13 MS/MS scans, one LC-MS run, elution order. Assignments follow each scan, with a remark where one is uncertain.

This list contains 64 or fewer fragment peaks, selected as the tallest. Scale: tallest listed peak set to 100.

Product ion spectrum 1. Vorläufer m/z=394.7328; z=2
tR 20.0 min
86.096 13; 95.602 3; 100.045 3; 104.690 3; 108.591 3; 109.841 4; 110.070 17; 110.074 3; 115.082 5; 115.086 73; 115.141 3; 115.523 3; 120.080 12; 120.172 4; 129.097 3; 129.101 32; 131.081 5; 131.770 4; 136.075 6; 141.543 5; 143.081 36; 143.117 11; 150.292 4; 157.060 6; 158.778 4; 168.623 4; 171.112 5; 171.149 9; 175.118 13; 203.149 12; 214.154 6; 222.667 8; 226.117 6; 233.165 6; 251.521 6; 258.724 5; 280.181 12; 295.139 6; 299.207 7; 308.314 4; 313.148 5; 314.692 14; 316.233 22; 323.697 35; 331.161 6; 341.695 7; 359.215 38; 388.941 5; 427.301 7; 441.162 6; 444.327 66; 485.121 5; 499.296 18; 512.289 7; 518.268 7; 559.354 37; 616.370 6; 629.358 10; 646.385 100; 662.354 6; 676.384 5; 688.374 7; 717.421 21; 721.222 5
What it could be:
1) AASDKIR(+28.03)	0.75
2) something unlisted	0.25
What each peak is:
y(1): 203.149
y(2): 316.233
y(3): 444.327
y(4): 559.354
y(4)++: 280.181
y(5): 646.385
y(5)++: 323.697
y(6): 717.421
y(6)++: 359.215
b(2): 143.081
y(2)-NH3: 299.207
y(3)-NH3: 427.301
y(5)-NH3: 629.358
y(5)-H2O++: 314.692
a(2): 115.086
internal-SDK-H2O: 313.148
internal-SDK: 331.161
immonium L/I: 86.096

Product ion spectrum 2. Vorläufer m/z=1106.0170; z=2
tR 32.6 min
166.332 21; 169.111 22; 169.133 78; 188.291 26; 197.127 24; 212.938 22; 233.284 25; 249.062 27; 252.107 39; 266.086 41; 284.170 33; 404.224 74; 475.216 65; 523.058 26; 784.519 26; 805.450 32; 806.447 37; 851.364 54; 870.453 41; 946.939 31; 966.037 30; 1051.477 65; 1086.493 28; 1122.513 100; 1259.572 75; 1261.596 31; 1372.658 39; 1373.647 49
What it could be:
1) ATGGGM(+15.99)SFILHASIGGSMDAASR as its M+1 isotope	0.90
Protein: RagB/SusD domain protein (Fjoh_1406, A5FK32)
Position in protein: 313-335
Order taken from the database: A1-I9, S13-I14, G15-D19, A20-R23
What each peak is:
y(4): 404.224
y(9): 851.364
y(11): 1051.477
y(12): 1122.513
y(13): 1259.572
y(14): 1372.658

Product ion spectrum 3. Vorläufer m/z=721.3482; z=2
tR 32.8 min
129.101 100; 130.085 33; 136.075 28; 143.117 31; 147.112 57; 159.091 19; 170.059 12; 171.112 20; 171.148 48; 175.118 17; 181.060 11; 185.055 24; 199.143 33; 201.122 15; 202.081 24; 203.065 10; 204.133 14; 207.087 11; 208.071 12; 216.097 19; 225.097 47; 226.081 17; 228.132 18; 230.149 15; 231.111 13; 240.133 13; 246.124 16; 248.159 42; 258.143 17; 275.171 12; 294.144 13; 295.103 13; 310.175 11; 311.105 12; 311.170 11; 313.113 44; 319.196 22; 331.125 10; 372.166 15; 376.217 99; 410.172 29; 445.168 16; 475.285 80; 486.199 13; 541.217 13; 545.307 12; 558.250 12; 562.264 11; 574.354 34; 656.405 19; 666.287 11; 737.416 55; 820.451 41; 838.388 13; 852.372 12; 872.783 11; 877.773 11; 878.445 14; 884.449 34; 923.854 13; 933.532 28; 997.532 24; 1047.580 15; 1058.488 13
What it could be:
1) N(+0.98)SQNLM(+15.99)YVVGATK	0.95
Error: -7.0 ppm
Protein: Orotidine 5'-phosphate decarboxylase (pyrF, A5FHG4)
Position in protein: 179-191
Order taken from the database: N1-S2
What each peak is:
y(1): 147.112
y(2): 248.159
y(3): 319.196
y(4): 376.217
y(5): 475.285
y(6): 574.354
y(7): 737.416
y(8): 884.449
y(9): 997.532
b(2): 203.065
b(3): 331.125
b(4): 445.168
b(5): 558.250
y(1)-H2O: 129.101
y(1)-NH3: 130.085
y(2)-H2O: 230.149
y(8)-CH4SO: 820.451
y(9)-CH4SO: 933.532
y(10)-CH4SO: 1047.580
b(2)-H2O: 185.055
b(3)-H2O: 313.113
internal-VV-CO: 171.148
internal-VV: 199.143
internal-SQ: 216.097
internal-NL: 228.132
internal-M(+15.99)Y: 311.105
internal-M(+15.99)YV: 410.172
immonium Y: 136.075

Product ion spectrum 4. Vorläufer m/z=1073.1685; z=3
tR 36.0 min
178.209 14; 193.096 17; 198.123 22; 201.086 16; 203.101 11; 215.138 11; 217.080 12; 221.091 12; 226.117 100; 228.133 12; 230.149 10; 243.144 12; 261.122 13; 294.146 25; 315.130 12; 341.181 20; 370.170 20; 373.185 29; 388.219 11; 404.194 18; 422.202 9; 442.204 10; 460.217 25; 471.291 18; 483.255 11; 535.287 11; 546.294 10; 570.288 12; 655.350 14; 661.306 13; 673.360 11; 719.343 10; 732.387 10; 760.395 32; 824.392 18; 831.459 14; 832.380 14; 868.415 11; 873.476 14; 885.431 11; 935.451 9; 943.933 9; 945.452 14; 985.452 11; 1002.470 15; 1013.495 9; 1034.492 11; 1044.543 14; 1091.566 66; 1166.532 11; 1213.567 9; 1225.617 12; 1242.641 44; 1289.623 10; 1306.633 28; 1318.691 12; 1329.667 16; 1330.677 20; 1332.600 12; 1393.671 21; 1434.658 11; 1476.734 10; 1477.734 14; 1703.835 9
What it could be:
1) TTNKTDGNLGYDTAPQFSPTGNLSW(+15.99)LQM(+15.99)K	0.40
2) something unlisted	0.60
What each peak is:
y(2): 294.146
y(3): 422.202
y(4): 535.287
y(6): 824.392
y(11): 1306.633
y(12): 1393.671
b(2): 203.101
b(5): 546.294
b(6): 661.306
b(8): 832.380
b(9): 945.452
b(10): 1002.470
y(2)-CH4SO: 230.149
y(3)-H2O: 404.194
y(4)-CH4SO: 471.291
y(5)-CH4SO: 673.360
y(6)-CH4SO: 760.395
y(7)-CH4SO: 873.476
y(8)-NH3: 1034.492
y(9)-CH4SO: 1044.543
y(11)-CH4SO: 1242.641
y(11)-NH3: 1289.623
y(12)-CH4SO: 1329.667
y(13)-CH4SO: 1476.734
b(10)-NH3: 985.452
b(14)-H2O: 1434.658
internal-PTGN: 370.170
internal-PQF: 373.185
internal-PQFS: 460.217
internal-PTGNL: 483.255
internal-PTGNLS: 570.288
y(12)-CH4SO M+1: 1330.677
y(13)-CH4SO M+1: 1477.734

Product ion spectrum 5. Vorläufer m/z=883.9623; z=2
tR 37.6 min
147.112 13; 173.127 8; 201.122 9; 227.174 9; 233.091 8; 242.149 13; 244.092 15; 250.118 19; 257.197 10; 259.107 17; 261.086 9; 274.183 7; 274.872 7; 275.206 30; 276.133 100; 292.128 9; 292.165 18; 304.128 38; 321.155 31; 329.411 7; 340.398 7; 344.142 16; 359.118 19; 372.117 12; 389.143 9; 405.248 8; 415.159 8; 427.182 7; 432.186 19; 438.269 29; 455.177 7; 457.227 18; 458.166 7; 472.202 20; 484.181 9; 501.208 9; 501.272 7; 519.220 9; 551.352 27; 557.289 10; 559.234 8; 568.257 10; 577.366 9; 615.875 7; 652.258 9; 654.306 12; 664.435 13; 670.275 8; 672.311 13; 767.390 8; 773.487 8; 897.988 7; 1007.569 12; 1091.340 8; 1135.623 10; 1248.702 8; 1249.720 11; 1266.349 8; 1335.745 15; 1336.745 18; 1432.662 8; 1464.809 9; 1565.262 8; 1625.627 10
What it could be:
1) (+26.02)-NYQSLQDDLILYKK	0.85
2) something unlisted	0.15
Error: -8.5 ppm
Protein: S1/P1 Nuclease (Fjoh_2882, A5FFX0)
Position in protein: 308-321
Order taken from the database: N1-Y2, D7-L9
What each peak is:
y(1): 147.112
y(2): 275.206
y(3): 438.269
y(4): 551.352
y(5): 664.435
y(8): 1007.569
y(9): 1135.623
y(11): 1335.745
b(2): 304.128
b(3): 432.186
b(4): 519.220
y(2)-H2O: 257.197
b(3)-NH3: 415.159
b(4)-H2O: 501.208
a(2): 276.133
internal-DDL: 344.142
internal-QDD: 359.118
internal-LYK: 405.248
internal-DDLI: 457.227
internal-LQDD: 472.202
y(11) M+1: 1336.745

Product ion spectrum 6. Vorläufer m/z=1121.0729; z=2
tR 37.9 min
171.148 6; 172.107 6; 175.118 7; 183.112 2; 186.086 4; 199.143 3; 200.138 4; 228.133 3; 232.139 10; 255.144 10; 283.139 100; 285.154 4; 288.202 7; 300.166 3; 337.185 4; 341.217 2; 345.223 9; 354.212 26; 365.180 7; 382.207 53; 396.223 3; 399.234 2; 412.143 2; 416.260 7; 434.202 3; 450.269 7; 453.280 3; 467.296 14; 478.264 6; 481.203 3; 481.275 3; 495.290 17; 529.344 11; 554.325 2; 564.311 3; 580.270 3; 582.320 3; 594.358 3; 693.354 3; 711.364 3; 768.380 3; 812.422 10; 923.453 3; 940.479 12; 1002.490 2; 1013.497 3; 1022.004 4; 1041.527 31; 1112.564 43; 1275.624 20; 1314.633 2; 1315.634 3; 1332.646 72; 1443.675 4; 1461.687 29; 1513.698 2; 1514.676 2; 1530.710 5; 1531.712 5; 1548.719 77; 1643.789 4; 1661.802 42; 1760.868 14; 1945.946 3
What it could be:
1) VVPGQVLSEGYATQN(-17.03)GELALGR	0.70
2) something unlisted	0.30
What each peak is:
y(1): 175.118
y(2): 232.139
y(3): 345.223
y(4): 416.260
y(5): 529.344
y(8): 812.422
y(9): 940.479
y(10): 1041.527
y(11): 1112.564
y(12): 1275.624
y(13): 1332.646
y(14): 1461.687
y(15): 1548.719
y(16): 1661.802
y(17): 1760.868
y(19): 1945.946
y(20)++: 1022.004
b(2): 199.143
b(5): 481.275
y(4)-NH3: 399.234
y(9)-NH3: 923.453
y(13)-H2O: 1314.633
y(14)-H2O: 1443.675
y(15)-H2O: 1530.710
y(16)-H2O: 1643.789
y(20)-NH3++: 1013.497
a(2): 171.148
a(5): 453.280
internal-GQ: 186.086
internal-QV-CO: 200.138
internal-QV: 228.133
internal-PGQ: 283.139
internal-GQV: 285.154
internal-QVL: 341.217
internal-VPGQ: 382.207
internal-QN(-17.03)GE: 412.143
internal-PGQVL: 495.290
internal-PGQVLS: 582.320
y(13)-H2O M+1: 1315.634
y(15)-H2O M+1: 1531.712

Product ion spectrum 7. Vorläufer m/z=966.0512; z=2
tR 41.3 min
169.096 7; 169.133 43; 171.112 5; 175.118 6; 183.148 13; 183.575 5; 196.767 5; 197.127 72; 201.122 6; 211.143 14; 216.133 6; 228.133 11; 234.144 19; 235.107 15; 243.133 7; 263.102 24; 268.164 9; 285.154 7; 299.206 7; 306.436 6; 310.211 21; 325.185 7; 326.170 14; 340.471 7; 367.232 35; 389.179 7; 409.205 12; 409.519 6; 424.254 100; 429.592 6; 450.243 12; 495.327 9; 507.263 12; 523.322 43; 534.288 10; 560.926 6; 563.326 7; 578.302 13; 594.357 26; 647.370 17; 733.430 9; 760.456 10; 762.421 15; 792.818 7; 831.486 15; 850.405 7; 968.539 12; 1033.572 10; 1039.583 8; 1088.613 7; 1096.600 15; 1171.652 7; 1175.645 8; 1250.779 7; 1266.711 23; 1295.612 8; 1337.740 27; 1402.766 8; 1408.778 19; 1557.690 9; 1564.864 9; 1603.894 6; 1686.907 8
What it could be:
1) (+26.02)-VALGGVAAGIGAHAILSNVSK	0.90
Error: -6.3 ppm
Protein: Hydrogenase (NiFe) small subunit HydA (Fjoh_3906, A5FD04)
Position in protein: 334-354
Order taken from the database: V1-A2, G9-I10, S17-V19, S20-K21
What each peak is:
y(2): 234.144
y(5): 534.288
y(6): 647.370
y(7): 760.456
y(8): 831.486
y(9): 968.539
y(10): 1039.583
y(11): 1096.600
y(13): 1266.711
y(14): 1337.740
y(15): 1408.778
y(17): 1564.864
b(2): 197.127
b(3): 310.211
b(4): 367.232
b(5): 424.254
b(6): 523.322
b(7): 594.357
b(14): 1171.652
y(2)-H2O: 216.133
y(18)-H2O: 1603.894
a(2): 169.133
a(6): 495.327
internal-LG: 171.112
internal-LS: 201.122
internal-LGG: 228.133
internal-GGVA: 285.154

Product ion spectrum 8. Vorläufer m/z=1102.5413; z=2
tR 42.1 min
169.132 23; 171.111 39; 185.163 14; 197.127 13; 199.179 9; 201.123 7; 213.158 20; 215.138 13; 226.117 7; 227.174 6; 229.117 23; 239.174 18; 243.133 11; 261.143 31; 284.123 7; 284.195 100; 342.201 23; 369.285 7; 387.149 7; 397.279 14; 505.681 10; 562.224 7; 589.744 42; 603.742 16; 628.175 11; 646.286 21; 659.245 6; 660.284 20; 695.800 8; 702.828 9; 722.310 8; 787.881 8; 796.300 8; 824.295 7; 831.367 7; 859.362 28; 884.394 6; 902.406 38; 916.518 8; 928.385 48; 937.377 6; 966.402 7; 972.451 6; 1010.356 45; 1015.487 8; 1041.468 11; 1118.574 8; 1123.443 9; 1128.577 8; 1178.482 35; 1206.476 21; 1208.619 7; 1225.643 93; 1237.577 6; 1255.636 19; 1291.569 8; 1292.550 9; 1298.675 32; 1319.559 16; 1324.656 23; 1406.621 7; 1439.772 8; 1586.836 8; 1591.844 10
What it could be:
1) AVILPDAVHSDHC(+47.98)PVLVEIE	0.40
2) something unlisted	0.60
What each peak is:
y(2): 261.143
b(2): 171.111
b(3): 284.195
b(4): 397.279
b(9): 916.518
b(11): 1118.574
b(12): 1255.636
b(13): 1406.621
y(2)-H2O: 243.133
a(4): 369.285
internal-PDA: 284.123
internal-LVE: 342.201

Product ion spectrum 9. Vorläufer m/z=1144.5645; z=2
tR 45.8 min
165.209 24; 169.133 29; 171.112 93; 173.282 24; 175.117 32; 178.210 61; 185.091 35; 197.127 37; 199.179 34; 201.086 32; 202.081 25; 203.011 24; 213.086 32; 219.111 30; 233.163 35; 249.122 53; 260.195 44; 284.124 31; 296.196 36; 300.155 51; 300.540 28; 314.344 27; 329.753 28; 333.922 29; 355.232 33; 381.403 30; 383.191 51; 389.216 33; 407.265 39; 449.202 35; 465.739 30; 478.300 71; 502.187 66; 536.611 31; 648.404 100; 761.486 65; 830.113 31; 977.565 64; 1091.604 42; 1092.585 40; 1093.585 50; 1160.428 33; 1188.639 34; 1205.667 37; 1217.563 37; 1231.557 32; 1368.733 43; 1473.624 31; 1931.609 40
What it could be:
1) VAETFGEDAYLN(+0.98)SEIGLAFIK	0.95
Error: -5.0 ppm
Protein: Candidate beta-glycosidase Glycoside hydrolase family 3 (Fjoh_2042, A5FI94)
Position in protein: 185-205
Order taken from the database: V1-A2, T4-A9, S13-E14, G16-L17, I20-K21
What each peak is:
y(2): 260.195
y(3): 407.265
y(4): 478.300
y(6): 648.404
y(7): 761.486
y(9): 977.565
y(10): 1092.585
y(11): 1205.667
y(12): 1368.733
b(2): 171.112
b(3): 300.155
y(11)-NH3: 1188.639
b(4)-H2O: 383.191
internal-IGLA: 355.232
internal-GLAF: 389.216
internal-AETF: 449.202
y(10) M+1: 1093.585

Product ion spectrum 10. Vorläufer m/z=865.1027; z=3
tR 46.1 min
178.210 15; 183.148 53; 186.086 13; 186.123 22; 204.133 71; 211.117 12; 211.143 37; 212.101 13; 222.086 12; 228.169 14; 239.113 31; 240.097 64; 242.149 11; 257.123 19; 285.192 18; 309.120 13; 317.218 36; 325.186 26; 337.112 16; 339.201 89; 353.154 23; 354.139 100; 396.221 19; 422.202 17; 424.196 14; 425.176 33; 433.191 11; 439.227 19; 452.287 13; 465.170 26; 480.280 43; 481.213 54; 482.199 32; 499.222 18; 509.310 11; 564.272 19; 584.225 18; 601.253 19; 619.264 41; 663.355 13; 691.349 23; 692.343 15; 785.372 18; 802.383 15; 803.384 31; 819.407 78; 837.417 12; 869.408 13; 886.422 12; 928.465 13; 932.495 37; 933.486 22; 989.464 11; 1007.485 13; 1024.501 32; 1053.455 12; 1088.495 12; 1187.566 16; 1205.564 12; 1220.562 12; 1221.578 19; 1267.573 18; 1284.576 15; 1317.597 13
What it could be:
1) QQNAGPLQLPLNNVGVM(+15.99)ALDYLGK with an aluminium ion in place of three protons (+23.958 Da); the site is not settled	0.40
2) something unlisted	0.60
What each peak is:
y(2): 204.133
y(3): 317.218
y(4): 480.280
y(5): 619.264
y(7): 803.384
y(11): 1205.564
b(2): 257.123
b(5): 499.222
b(8): 837.417
y(2)-H2O: 186.123
y(5)-H2O: 601.253
y(7)-H2O: 785.372
y(8)-CH4SO: 886.422
y(10)-H2O: 1088.495
y(11)-H2O: 1187.566
b(2)-H2O: 239.113
b(2)-NH3: 240.097
b(3)-H2O: 353.154
b(3)-NH3: 354.139
b(4)-H2O: 424.196
b(4)-NH3: 425.176
b(5)-H2O: 481.213
b(5)-NH3: 482.199
b(7)-H2O: 691.349
b(8)-H2O: 819.407
b(9)-H2O: 932.495
internal-PL-CO: 183.148
internal-NA: 186.086
internal-PL: 211.143
internal-LQ: 242.149
internal-PLN: 325.186
internal-PLQ: 339.201
internal-GPLQ: 396.221
internal-PLNN: 439.227
internal-PLQL: 452.287

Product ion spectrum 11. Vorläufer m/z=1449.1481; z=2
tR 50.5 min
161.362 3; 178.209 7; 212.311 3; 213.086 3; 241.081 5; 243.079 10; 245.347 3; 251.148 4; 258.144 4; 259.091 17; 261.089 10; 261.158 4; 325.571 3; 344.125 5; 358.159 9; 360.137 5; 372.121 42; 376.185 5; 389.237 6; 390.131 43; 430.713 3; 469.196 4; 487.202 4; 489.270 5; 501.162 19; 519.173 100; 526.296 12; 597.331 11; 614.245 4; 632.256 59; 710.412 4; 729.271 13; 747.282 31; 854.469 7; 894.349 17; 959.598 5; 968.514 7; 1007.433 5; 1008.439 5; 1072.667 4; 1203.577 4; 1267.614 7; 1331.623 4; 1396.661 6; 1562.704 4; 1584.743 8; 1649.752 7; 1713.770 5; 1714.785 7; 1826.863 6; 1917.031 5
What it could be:
1) (+27.99)-MTEEIDFILESTEESM(+15.99)NGSIAHLEK	0.90
Error: -6.1 ppm
Protein: Ribosome-recycling factor (frr, A5FMF6)
Position in protein: 1-25
Order taken from the database: M1-T2, L9-E13, E14-M16, G18-S19, L23-K25
What each peak is:
y(3): 389.237
y(4): 526.296
y(5): 597.331
y(6): 710.412
y(8): 854.469
y(9): 968.514
y(12): 1331.623
b(2): 261.089
b(3): 390.131
b(4): 519.173
b(5): 632.256
b(6): 747.282
b(7): 894.349
b(8): 1007.433
y(2)-H2O: 258.144
y(12)-CH4SO: 1267.614
y(13)-CH4SO: 1396.661
y(15)-CH4SO: 1584.743
y(17)-CH4SO: 1826.863
b(2)-H2O: 243.079
b(3)-H2O: 372.121
b(4)-H2O: 501.162
b(5)-H2O: 614.245
b(6)-H2O: 729.271
internal-EE-H2O: 241.081
internal-HL: 251.148
internal-EE: 259.091
internal-FI: 261.158
internal-EID: 358.159
internal-TEE: 360.137
internal-IDF: 376.185
internal-EEID: 487.202
internal-IDFI: 489.270
b(8) M+1: 1008.439

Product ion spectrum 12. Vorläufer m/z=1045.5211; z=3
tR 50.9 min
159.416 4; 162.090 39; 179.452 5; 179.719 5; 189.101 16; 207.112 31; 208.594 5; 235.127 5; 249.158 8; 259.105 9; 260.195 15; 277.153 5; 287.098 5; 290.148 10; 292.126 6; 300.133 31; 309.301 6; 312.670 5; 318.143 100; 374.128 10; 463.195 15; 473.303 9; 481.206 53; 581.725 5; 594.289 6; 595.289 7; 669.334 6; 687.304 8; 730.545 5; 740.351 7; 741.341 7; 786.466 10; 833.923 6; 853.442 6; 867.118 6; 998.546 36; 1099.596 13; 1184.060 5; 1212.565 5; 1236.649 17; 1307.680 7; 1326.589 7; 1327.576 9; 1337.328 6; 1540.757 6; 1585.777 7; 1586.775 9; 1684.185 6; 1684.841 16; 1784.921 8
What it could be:
1) (+42.01)-FQYIVSDNGITAVVDYAHTPDALENVLK	0.35
2) something unlisted	0.65
What each peak is:
y(2): 260.195
y(4): 473.303
y(7): 786.466
y(9): 998.546
y(10): 1099.596
y(11): 1236.649
y(12): 1307.680
y(14): 1585.777
y(15): 1684.841
b(2): 318.143
b(3): 481.206
b(4): 594.289
y(15)-H2O++: 833.923
b(2)-H2O: 300.133
b(3)-H2O: 463.195
a(1): 162.090
a(2): 290.148
internal-YI-CO: 249.158
internal-YI: 277.153
internal-DNG: 287.098
internal-QY: 292.126
internal-SDNG: 374.128
y(14) M+1: 1586.775

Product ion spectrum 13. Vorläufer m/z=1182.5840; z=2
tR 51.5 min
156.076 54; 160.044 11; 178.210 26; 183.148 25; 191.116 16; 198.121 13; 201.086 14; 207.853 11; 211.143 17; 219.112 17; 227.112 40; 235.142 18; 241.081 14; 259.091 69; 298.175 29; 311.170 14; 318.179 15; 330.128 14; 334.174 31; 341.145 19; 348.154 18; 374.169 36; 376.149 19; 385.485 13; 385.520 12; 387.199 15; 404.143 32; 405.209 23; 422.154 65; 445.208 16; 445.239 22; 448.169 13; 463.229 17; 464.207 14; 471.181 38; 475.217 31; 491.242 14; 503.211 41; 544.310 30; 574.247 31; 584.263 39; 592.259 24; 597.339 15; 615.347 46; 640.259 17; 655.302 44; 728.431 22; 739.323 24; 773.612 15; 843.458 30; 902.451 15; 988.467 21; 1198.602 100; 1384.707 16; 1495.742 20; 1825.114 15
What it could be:
1) EEYVAFLQSVPISFVAIDEAH	0.99
Error: -6.4 ppm
Protein: DNA helicase RecQ (Fjoh_0281, A5FNA4)
Position in protein: 127-147
Order taken from the database: V4-A5, L7-Q8, S9-V10, P11-I12, S13-V15, D18-E19
What each peak is:
y(1): 156.076
y(2): 227.112
y(4): 471.181
y(5): 584.263
y(6): 655.302
y(9): 988.467
y(11): 1198.602
y(13): 1384.707
b(2): 259.091
b(3): 422.154
b(5): 592.259
b(6): 739.323
y(14)-NH3: 1495.742
b(2)-H2O: 241.081
b(3)-H2O: 404.143
b(4)-H2O: 503.211
b(5)-H2O: 574.247
internal-PI-CO: 183.148
internal-AF-CO: 191.116
internal-EA: 201.086
internal-PI: 211.143
internal-AF: 219.112
internal-PIS: 298.175
internal-VAF: 318.179
internal-YVA: 334.174
internal-SFVA: 405.209
internal-PISF: 445.239
internal-PISFV: 544.310
internal-PISFVA: 615.347

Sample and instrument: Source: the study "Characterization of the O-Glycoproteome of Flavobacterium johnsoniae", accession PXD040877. The sample was prepared from Flavobacterium johnsoniae UW101. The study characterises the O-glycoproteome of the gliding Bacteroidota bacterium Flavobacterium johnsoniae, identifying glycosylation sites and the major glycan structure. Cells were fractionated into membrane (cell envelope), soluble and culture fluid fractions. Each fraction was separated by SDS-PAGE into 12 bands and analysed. Recorded for this sample: strain: UW101; material: soluble fraction; extract: SDS-PAGE gel bands, trypsin digest. Protease for the digest: trypsin. Data were collected on Orbitrap Fusion Lumos.